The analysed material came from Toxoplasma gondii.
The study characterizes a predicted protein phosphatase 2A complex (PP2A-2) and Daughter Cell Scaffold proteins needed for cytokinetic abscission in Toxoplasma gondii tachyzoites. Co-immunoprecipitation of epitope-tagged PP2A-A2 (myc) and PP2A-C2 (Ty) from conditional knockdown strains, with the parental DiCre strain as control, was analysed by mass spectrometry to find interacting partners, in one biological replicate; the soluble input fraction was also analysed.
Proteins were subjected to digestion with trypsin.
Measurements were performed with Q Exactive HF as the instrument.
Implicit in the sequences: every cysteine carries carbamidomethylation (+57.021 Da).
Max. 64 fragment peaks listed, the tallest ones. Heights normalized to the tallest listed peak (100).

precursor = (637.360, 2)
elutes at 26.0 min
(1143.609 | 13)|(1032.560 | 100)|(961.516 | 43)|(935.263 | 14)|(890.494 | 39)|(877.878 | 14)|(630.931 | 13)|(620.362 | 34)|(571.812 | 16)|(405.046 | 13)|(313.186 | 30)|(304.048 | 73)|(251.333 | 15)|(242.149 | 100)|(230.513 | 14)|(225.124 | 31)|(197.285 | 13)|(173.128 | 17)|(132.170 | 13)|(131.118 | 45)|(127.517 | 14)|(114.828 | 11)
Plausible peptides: {"LQAAGNVTSATLK": "strong, 90%"}
Modifications: none
Calculated monoisotopic mass: 1272.7038 Da
Bonds covered: 4 of 12
From protein: protein-serine/threonine phosphatase (TGME49_232340, S8F5Y7)
Organism: Toxoplasma gondii
Marked peaks: 1032.56 = y11+ | 242.15 = b2+ | 961.52 = y10+ | 890.49 = y9+ | 620.36 = y6+ | 225.12 = b2-NH3+ | 313.19 = b3+ | 571.81 = y12-H2O++ | 1143.61 = y12-NH3+